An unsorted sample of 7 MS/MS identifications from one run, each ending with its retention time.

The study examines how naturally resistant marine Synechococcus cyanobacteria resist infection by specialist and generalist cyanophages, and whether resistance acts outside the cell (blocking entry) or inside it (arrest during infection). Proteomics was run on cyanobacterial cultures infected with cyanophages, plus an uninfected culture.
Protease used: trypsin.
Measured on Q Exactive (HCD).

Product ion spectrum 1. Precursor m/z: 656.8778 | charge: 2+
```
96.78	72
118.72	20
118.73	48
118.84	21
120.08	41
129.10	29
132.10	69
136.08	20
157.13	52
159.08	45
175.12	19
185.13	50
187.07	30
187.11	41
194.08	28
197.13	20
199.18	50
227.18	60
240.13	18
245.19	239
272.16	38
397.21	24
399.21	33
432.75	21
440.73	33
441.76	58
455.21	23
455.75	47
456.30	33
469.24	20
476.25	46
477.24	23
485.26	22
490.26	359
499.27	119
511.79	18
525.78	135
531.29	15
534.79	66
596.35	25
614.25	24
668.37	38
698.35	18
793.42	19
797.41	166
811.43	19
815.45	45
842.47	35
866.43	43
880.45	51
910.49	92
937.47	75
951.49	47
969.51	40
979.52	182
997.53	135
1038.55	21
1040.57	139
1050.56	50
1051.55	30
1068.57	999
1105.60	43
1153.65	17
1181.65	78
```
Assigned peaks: 1068.57 -> b10, 490.26 -> b9-18(2+), 245.19 -> y2, 979.52 -> b9-18, 797.41 -> b7, 1040.57 -> a10, 525.78 -> b10-18(2+), 997.53 -> b9, 499.27 -> b9(2+), 910.49 -> b8, 1181.65 -> b11, 132.10 -> y1, 534.79 -> b10(2+), 227.18 -> y2-18, 157.13 -> int AI-28, 1050.56 -> b10-18, 185.13 -> int AI, 455.75 -> b8(2+), 159.08 -> int SA, 187.11 -> b2, 668.37 -> b6, 272.16 -> int ISA, 399.21 -> b7(2+), 1051.55 -> b10-17, 455.21 -> int PDEI, 1153.65 -> a11
Best match: VSIRPDEISAIL
How sure: near certain, 99%
Retention time: 183.5 min

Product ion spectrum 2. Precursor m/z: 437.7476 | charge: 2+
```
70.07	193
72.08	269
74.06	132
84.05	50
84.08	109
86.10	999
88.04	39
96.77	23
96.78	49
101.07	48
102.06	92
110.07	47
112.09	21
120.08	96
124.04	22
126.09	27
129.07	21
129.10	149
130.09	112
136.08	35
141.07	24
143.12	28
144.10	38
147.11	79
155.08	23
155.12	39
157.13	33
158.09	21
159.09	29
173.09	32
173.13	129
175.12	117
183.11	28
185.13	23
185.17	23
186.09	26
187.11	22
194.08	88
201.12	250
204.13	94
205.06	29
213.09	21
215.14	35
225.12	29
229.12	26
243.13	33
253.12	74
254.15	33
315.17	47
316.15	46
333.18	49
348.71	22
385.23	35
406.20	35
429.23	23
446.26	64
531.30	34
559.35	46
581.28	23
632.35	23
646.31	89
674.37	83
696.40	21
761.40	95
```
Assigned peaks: 86.10 -> Imm-L/I, 201.12 -> b2, 129.10 -> y1-18, 173.13 -> a2, 130.09 -> y1-17, 84.08 -> Imm-K-17, 761.40 -> y7, 204.13 -> y2, 102.06 -> Imm-E, 674.37 -> y6, 147.11 -> y1, 446.26 -> y4, 84.05 -> Imm-E-18, 333.18 -> y3, 315.17 -> y3-18, 559.35 -> y5, 316.15 -> b3, 88.04 -> Imm-D, 215.14 -> int IE-28, 243.13 -> int IE, 225.12 -> int IE-18, 183.11 -> b2-18, 229.12 -> int DI, 429.23 -> int SDII, 187.11 -> y2-17
Best match: LSDIIEGK
How sure: near certain, 99%
Retention time: 82.3 min

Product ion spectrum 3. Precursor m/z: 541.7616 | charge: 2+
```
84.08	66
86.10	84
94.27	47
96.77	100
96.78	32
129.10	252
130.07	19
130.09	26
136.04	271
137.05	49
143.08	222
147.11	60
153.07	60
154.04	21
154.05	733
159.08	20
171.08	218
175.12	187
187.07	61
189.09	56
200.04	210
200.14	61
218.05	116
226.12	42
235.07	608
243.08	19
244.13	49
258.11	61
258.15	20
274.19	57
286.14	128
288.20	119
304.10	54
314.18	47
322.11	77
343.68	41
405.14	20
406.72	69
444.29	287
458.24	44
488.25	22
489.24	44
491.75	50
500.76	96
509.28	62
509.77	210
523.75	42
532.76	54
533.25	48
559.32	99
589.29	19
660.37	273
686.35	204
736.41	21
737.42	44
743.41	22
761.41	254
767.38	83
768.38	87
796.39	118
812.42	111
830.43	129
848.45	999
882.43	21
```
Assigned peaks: 848.45 -> y8, 235.07 -> b2, 444.29 -> y4, 660.37 -> y6, 761.41 -> y7, 171.08 -> b2-64, 509.77 -> parent-64(2+), 175.12 -> y1, 830.43 -> y8-18, 286.14 -> int DGL, 559.32 -> y5, 86.10 -> Imm-L/I, 322.11 -> b3, 258.11 -> b3-64, 274.19 -> y2, 189.09 -> int ST, 304.10 -> b3-18, 532.76 -> parent-18(2+), 533.25 -> parent-17(2+), 489.24 -> y9-18(2+), 743.41 -> y7-18, 405.14 -> b4-18
Best match: SM(+15.99)STTDGLVR
How sure: near certain, 99%
Retention time: 60.5 min

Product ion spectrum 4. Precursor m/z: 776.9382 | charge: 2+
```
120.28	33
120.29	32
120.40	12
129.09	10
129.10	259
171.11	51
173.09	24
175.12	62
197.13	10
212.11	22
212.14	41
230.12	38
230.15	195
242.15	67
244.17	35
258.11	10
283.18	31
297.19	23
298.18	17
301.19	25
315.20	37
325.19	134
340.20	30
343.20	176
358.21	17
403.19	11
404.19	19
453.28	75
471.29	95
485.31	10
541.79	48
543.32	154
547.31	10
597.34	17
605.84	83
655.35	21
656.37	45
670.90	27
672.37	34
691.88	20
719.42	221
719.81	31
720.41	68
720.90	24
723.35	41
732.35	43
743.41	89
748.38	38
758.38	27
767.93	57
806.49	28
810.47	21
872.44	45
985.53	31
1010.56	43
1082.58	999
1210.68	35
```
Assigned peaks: 1082.58 -> y10, 230.15 -> int TK, 343.20 -> b4, 543.32 -> y5, 325.19 -> b4-18, 471.29 -> b5, 743.41 -> y7, 605.84 -> y11(2+), 453.28 -> b5-18, 242.15 -> b3, 175.12 -> y1, 767.93 -> parent-18(2+), 171.11 -> b2, 541.79 -> y10(2+), 872.44 -> y8, 656.37 -> y12(2+), 1010.56 -> b10, 212.14 -> int TK-18, 230.12 -> int GAT, 315.20 -> a4, 1210.68 -> y11, 672.37 -> y6, 985.53 -> y9, 283.18 -> int ATK-18, 301.19 -> int ATK, 173.09 -> int AT, 212.11 -> int GAT-18, 810.47 -> b8, 691.88 -> y13(2+), 358.21 -> int GATK
Best match: IGATKPLEAEPGTIR
How sure: near certain, 99%
Retention time: 88.7 min

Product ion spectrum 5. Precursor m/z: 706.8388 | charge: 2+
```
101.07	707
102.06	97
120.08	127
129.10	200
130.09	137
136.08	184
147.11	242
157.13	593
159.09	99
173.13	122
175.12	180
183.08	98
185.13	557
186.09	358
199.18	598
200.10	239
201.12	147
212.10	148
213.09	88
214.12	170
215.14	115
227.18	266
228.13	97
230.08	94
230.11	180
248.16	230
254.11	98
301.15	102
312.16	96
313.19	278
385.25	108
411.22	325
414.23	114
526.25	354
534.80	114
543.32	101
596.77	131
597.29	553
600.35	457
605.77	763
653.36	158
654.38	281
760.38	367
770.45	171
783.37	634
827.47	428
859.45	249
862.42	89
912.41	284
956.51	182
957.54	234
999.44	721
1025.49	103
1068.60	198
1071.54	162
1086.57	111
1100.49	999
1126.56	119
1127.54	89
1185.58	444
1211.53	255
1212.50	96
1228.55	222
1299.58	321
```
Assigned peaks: 1100.49 -> y9, 605.77 -> y10-18(2+), 999.44 -> y8, 101.07 -> Imm-Q, 783.37 -> y6, 157.13 -> a2, 185.13 -> b2, 597.29 -> y5, 526.25 -> y4, 411.22 -> y3, 1299.58 -> y11, 912.41 -> y7, 313.19 -> b3, 1211.53 -> y10-17, 147.11 -> y1, 200.10 -> int AQ, 248.16 -> y2, 1228.55 -> y10, 129.10 -> y1-18, 136.08 -> Imm-Y, 230.11 -> int QT, 212.10 -> int QT-18, 130.09 -> y1-17, 414.23 -> b4, 301.15 -> int AQT, 159.09 -> Imm-W, 102.06 -> Imm-E
Best match: IAQTSEWADYTK
How sure: near certain, 99%
Retention time: 113.5 min

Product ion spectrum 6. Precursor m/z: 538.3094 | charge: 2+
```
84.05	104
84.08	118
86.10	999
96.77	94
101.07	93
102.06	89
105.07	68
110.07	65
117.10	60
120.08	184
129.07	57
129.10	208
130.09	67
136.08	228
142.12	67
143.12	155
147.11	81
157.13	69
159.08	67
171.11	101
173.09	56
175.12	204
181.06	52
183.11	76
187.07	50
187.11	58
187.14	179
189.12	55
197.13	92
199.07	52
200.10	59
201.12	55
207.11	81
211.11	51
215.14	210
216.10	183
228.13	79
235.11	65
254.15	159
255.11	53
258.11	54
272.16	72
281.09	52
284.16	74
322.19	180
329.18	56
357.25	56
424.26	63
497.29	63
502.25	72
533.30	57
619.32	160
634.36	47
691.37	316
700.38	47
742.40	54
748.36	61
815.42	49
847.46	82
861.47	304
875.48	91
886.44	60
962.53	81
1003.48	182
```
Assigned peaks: 86.10 -> Imm-L/I, 691.37 -> y7, 861.47 -> y9, 215.14 -> b2, 175.12 -> y1, 187.14 -> a2, 254.15 -> b3-18, 197.13 -> b2-18, 962.53 -> y10, 228.13 -> int GIG, 272.16 -> b3, 424.26 -> b5-18, 533.30 -> y5, 329.18 -> int TGIG, 634.36 -> y6
Best match: ITGIGTTLSGR
How sure: near certain, 99%
Retention time: 97.8 min

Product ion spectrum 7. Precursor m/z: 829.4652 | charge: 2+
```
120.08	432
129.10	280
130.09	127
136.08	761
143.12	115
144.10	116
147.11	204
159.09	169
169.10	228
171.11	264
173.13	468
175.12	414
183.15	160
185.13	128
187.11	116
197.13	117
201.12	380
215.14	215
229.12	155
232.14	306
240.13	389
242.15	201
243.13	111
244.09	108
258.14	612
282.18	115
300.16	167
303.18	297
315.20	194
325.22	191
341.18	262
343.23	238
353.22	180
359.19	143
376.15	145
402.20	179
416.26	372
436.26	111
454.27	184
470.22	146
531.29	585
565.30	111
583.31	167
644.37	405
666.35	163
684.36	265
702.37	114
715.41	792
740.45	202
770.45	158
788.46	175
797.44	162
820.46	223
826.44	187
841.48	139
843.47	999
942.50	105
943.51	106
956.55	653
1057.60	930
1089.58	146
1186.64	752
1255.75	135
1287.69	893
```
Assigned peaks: 843.47 -> y8, 1057.60 -> y10, 1287.69 -> y12, 715.41 -> y7, 1186.64 -> y11, 956.55 -> y9, 258.14 -> b3, 531.29 -> y5, 173.13 -> int SL-28, 175.12 -> y1, 644.37 -> y6, 240.13 -> b3-18, 201.12 -> int SL, 416.26 -> y4, 232.14 -> y2, 303.18 -> y3, 684.36 -> b7-18, 171.11 -> b2, 820.46 -> parent-18(2+), 215.14 -> int LT, 242.15 -> int LQ, 826.44 -> y8-17, 454.27 -> b5-18, 353.22 -> b4-18, 300.16 -> int AID, 583.31 -> b6-18, 797.44 -> b8-18, 229.12 -> int ID, 359.19 -> int GSLT, 185.13 -> int AI, 197.13 -> int LT-18, 143.12 -> a2, 702.37 -> b7, 943.51 -> b9
Best match: IGSLTETLQAIDLAGR
How sure: very likely, 90%
Retention time: 200.0 min